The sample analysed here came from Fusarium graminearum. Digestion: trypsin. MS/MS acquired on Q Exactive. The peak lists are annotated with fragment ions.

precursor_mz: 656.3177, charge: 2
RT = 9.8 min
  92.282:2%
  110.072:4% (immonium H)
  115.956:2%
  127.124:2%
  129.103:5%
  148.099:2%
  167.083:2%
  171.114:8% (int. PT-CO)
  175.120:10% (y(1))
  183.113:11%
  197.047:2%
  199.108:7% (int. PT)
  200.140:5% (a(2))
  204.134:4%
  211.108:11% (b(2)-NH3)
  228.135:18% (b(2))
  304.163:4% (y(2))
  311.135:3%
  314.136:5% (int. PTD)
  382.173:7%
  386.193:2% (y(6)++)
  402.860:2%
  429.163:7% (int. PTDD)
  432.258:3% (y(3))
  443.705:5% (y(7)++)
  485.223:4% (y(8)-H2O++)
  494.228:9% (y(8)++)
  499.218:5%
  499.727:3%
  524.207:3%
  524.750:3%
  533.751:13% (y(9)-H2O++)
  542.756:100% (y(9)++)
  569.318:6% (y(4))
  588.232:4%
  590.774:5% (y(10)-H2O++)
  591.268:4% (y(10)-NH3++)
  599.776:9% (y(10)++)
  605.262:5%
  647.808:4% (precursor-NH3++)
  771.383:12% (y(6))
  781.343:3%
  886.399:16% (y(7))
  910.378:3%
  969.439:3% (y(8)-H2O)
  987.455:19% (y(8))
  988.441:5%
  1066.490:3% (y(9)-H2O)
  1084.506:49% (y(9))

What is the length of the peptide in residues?
Its length is 11 residues.

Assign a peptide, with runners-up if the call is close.
1. LNPTDDSHKER (prob. 99%)

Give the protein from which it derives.
Protein N-terminal and lysine N-methyltransferase EFM7 (EFM7, Q4I2X5, Gibberella zeae), residues 152 to 162.

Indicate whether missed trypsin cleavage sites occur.
1 found, after K9.

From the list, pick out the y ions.
y1, y2, y3, y4, y6, y7, y8, y9 and y10.

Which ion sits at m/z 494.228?
Ion y(8)++ is the peak at m/z 494.228: the last 8 residues (TDDSHKER), charge 2+.